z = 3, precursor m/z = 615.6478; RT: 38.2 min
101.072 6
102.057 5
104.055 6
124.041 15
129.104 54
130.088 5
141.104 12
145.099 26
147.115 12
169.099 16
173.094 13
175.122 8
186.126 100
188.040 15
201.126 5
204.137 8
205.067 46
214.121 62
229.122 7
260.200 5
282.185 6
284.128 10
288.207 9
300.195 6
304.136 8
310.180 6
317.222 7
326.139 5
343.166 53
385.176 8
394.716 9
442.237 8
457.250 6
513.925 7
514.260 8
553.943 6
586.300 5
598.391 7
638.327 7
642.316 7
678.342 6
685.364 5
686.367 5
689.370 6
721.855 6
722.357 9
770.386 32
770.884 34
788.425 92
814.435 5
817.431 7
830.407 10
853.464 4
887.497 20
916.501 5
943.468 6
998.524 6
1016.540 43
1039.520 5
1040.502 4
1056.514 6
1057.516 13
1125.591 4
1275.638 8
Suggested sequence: GKPADTPMMVQYHEIK [0.90]
Mods: none | Monoisotopic mass: 1843.8961 Da | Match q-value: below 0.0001
Ions assigned: 147.115 y1, 260.200 y2, 689.370 y5, 817.431 y6, 916.501 y7, 1275.638 y10, 638.327 y10^2, 830.407 y14^2, 553.943 y14^3, 186.126 b2, 129.104 y1-18, 130.088 y1-17, 169.099 b2-17, 101.072 Q immonium, 102.057 E immonium, 104.055 M immonium

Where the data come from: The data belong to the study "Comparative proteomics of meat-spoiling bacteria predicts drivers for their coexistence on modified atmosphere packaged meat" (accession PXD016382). Recorded for this sample: material: bacterial cells; medium: meat simulation medium; time: exponential growth phase. Digestion of the proteins employed trypsin. Peptides were fragmented with HCD and the spectra were recorded on Q Exactive HF-X.